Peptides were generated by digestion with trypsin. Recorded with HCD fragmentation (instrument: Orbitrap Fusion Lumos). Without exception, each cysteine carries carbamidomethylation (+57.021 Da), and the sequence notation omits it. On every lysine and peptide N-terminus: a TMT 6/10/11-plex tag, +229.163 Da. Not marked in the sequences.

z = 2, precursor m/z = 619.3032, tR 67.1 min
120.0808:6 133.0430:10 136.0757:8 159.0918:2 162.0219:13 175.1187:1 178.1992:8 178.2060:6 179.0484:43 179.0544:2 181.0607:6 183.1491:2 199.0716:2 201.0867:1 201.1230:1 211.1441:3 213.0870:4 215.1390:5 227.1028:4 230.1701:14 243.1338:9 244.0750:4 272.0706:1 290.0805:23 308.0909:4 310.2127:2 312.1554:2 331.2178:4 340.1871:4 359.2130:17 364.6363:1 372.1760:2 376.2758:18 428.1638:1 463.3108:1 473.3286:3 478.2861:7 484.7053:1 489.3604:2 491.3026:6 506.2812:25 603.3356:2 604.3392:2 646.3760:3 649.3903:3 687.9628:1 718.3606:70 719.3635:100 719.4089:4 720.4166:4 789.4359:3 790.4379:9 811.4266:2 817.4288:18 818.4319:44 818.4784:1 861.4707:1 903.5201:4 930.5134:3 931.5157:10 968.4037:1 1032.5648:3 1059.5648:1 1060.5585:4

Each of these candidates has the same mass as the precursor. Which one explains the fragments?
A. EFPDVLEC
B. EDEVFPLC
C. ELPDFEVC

Chosen: A (EFPDVLEC).

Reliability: 0.99
Labelled peaks: 718.3606 b4; 179.0484 y1; 506.2812 b2; 290.0805 y2-H2O; 817.4288 b5; 359.2130 b1; 230.1701 whole tag; 133.0430 imm C(cam); 478.2861 a2; 120.0808 imm F; 331.2178 a1; 308.0909 y2; 789.4359 a5; 930.5134 b6; 312.1554 int PDV; 603.3356 b3; 1059.5648 b7